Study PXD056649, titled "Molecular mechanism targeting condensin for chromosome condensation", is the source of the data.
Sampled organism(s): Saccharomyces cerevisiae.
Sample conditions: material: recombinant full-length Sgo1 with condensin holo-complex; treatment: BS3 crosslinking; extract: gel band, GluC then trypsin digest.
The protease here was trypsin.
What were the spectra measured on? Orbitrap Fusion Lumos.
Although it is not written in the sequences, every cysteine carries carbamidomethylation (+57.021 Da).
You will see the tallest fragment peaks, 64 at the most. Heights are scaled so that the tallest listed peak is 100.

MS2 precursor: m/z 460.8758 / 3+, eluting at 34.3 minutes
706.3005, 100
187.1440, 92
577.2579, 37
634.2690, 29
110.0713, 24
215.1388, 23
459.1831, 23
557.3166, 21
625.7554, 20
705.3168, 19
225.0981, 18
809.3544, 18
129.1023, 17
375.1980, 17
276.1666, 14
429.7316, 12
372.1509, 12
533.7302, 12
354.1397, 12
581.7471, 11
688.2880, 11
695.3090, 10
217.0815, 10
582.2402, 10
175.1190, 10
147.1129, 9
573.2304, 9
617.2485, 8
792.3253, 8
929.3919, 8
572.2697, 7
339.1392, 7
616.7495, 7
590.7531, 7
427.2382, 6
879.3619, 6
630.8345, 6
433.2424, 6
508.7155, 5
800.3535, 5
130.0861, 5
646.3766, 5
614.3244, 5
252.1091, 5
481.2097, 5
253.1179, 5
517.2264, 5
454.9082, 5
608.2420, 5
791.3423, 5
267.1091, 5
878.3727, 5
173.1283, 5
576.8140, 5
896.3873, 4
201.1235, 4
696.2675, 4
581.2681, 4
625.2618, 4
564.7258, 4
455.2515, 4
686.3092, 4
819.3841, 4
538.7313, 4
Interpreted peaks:
634.2690 → y11++
110.0713 → H immonium
459.1831 → y4
625.7554 → y11-NH3++
809.3544 → b7
372.1509 → y3
533.7302 → y9++
354.1397 → y3-H2O
581.7471 → y10-H2O++
695.3090 → b6
217.0815 → y2-H2O
582.2402 → y10-NH3++
792.3253 → b7-NH3
929.3919 → y8
572.2697 → y5
339.1392 → int(SNH)
590.7531 → y10++
800.3535 → y7
791.3423 → b7-H2O
173.1283 → a2
201.1235 → b2
581.2681 → b5
625.2618 → y11-H2O++
686.3092 → y6
Putative peptide: LSNHENNLSHES (confidence 0.99)
Molecular formula: C55H85N19O23
Theoretical neutral mass: 1379.6066 Da
Explained intensity: 32%
Bond coverage: 9 of 11
Protein: Shugoshin (SGO1, Q08490)
Location: 161-172
Species: Saccharomyces cerevisiae
Residues the ladder does not order: H10-S12